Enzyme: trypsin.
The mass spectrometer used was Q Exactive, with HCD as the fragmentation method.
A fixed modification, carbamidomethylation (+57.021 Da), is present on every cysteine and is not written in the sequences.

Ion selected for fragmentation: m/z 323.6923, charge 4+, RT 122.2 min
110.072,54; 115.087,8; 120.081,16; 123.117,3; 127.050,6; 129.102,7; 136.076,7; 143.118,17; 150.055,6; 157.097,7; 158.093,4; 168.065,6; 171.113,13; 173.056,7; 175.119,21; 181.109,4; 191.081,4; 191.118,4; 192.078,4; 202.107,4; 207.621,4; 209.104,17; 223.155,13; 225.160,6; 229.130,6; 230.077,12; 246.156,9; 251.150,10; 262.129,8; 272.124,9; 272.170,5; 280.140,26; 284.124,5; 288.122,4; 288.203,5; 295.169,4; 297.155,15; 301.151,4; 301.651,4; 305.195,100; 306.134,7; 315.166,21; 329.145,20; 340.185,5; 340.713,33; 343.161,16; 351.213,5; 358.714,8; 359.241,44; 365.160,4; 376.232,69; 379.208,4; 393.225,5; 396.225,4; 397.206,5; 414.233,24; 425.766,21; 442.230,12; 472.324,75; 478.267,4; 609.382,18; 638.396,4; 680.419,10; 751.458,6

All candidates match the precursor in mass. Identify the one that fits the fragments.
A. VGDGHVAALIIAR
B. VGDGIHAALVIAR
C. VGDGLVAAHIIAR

C, i.e. VGDGLVAAHIIAR.

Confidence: 99%
Fragment annotation:
mz,ion
110.07,immonium H
129.10,a2
143.12,internal GL-CO
157.10,b2
158.09,y1-NH3
171.11,internal GL
173.06,internal GD
175.12,y1
181.11,internal AH-CO
209.10,internal AH
223.16,internal HI-CO
229.13,y2-NH3
230.08,internal GDG
246.16,y2
251.15,internal HI
272.12,b3
280.14,internal AAH
301.15,a4
305.20,y5^2
329.15,b4
340.71,y6^2
343.16,internal GDGL
359.24,y3
376.23,y7^2
379.21,internal VAAH
393.23,internal AAHI
414.23,a5
425.77,y8^2
442.23,b5
472.32,y4
609.38,y5
680.42,y6
751.46,y7